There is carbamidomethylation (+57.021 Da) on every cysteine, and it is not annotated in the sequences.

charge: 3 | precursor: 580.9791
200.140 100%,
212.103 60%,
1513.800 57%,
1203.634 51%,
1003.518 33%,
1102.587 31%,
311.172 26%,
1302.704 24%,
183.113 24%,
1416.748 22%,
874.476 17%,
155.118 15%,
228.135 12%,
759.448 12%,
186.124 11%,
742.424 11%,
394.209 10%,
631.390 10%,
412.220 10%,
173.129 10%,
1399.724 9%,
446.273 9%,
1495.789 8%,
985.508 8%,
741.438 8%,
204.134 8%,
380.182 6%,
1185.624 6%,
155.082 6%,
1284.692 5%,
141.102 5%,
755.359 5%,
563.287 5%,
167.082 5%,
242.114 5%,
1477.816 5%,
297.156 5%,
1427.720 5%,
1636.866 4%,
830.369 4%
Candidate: NLPNVTVEDQGKNKGK (confident)
Calculated mass: 1739.9166 Da; Error: -0.7 ppm; Explained intensity: 81%; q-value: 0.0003; Species: Caenorhabditis elegans; Neutral mass: 1739.915 Da
What each peak is: 204.134 y2 +GK | 446.273 y4 +NK | 631.390 y6 +GK | 759.448 y7 +Q | 874.476 y8 +D | 1003.518 y9 +E | 1102.587 y10 +V | 1203.634 y11 +T | 1302.704 y12 +V | 1416.748 y13 +N | 1513.800 y14 +P | 228.135 b2 +NL | 186.124 y2-H2O | 742.424 y7-NH3 | 985.508 y9-H2O | 1185.624 y11-H2O | 1284.692 y12-H2O | 1399.724 y13-NH3 | 1495.789 y14-H2O | 200.140 a2 | 212.103 int. PN | 311.172 int. PNV | 412.220 int. PNVT

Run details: This sample is of Caenorhabditis elegans origin. Experimental condition: strain: syp-4::ha(ie29); gfp::cosa-1(meIs8); genotype: HA-tagged SYP-4, GFP-tagged COSA-1; material: meiotic nuclei from germline; time: young adult (48 hours after L1); medium: peptone-enriched nematode growth medium with E. coli OP50; treatment: bait: anti-HA antibody (SYP-4::HA); extract: anti-HA immunoprecipitation, in-gel digestion. Cleavage enzyme: chymotrypsin.